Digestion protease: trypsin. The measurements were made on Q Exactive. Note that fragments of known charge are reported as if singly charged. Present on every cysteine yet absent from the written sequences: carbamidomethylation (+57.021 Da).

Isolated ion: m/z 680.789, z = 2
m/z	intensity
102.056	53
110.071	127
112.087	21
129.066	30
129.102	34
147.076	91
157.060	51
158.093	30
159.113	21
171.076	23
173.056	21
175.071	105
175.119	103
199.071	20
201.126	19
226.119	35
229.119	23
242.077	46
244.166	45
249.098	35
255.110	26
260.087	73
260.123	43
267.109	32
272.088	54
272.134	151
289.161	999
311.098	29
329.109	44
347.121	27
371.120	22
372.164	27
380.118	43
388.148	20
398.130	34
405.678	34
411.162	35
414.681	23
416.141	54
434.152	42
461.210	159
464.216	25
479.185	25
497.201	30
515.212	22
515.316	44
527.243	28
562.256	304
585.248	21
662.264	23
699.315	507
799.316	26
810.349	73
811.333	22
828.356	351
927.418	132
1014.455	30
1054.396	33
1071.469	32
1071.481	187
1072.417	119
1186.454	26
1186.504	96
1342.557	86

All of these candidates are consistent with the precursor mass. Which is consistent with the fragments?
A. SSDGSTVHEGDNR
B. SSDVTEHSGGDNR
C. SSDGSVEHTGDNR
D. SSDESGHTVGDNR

Pick C, SSDGSVEHTGDNR. Count the b and y ions that match: 13 for A, 8 for B, 19 for C and 8 for D.

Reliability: high
Peak identities: E immonium = 102.056, H immonium = 110.071, R-NH3 immonium = 112.087, a(2) = 147.076, b(2)-H2O = 157.060, y(1)-NH3 = 158.093, DG internal = 173.056, b(2) = 175.071, y(1) = 175.119, VE internal = 229.119, SDG-H2O internal = 242.077, EH-H2O internal = 249.098, SDG internal = 260.087, EH internal = 267.109, b(3)-H2O = 272.088, y(2)-NH3 = 272.134, y(2) = 289.161, b(4)-H2O = 329.109, b(4) = 347.121, TGDN internal = 388.148, y(7)-H2O 2+ = 405.678, HTGD internal = 411.162, y(7) 2+ = 414.681, b(5)-H2O = 416.141, b(5) = 434.152, y(4) = 461.210, y(8) 2+ = 464.216, b(6)-H2O = 515.212, y(10)-H2O 2+ = 527.243, y(5) = 562.256, y(11)-NH3 2+ = 585.248, b(7) = 662.264, y(6) = 699.315, b(8) = 799.316, y(7)-H2O = 810.349, y(7)-NH3 = 811.333, y(7) = 828.356, y(8) = 927.418, y(9) = 1014.455, b(11)-H2O = 1054.396, y(10) = 1071.481, b(11) = 1072.417, b(12) = 1186.454, y(11) = 1186.504